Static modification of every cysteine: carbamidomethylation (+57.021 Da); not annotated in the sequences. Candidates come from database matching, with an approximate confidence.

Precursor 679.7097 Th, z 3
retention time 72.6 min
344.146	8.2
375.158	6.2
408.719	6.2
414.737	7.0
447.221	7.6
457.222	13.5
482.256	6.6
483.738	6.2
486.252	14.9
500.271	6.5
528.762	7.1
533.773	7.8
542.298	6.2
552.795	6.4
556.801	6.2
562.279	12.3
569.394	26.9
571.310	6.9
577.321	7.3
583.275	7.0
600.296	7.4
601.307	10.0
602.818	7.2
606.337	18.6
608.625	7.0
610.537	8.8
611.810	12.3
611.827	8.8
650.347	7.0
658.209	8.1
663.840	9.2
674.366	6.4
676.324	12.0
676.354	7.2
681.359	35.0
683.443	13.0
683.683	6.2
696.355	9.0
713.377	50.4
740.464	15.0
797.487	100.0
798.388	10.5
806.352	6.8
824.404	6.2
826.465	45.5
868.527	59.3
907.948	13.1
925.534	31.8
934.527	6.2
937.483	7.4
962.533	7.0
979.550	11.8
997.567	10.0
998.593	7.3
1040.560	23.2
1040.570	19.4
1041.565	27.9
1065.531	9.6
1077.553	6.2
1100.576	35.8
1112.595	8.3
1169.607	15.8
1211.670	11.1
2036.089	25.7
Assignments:
y(5): 569.394
y(6): 683.443
y(7): 740.464
y(8): 797.487
y(9): 868.527
y(10): 997.567
y(11): 1112.595
y(11)^2: 556.801
y(12): 1211.670
y(12)^2: 606.337
b(4): 486.252
b(5): 600.296
b(6): 713.377
b(7): 826.465
b(8): 925.534
b(9): 1040.560
b(10): 1169.607
y(10)-H2O: 979.550
b(5)-NH3: 583.275
b(6)-NH3: 696.355
b(11)-H2O^2: 611.827
b(18)-NH3^2: 937.483
internal VDE: 344.146
b(9) iso1: 1041.565
Proposed sequence: KDIENIIVDEAGGNPILVK [secure]
Modifications: none | Precursor error: -4.0 ppm | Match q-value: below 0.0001 | Organism: Flavobacterium johnsoniae | Order taken from the database: K1-E4, P15-K19

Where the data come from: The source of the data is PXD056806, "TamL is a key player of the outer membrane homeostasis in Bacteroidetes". organism=Flavobacterium johnsoniae. Conditions of this sample: medium: CYE medium. The peptides result from digestion with trypsin. Source instrument: timsTOF Pro.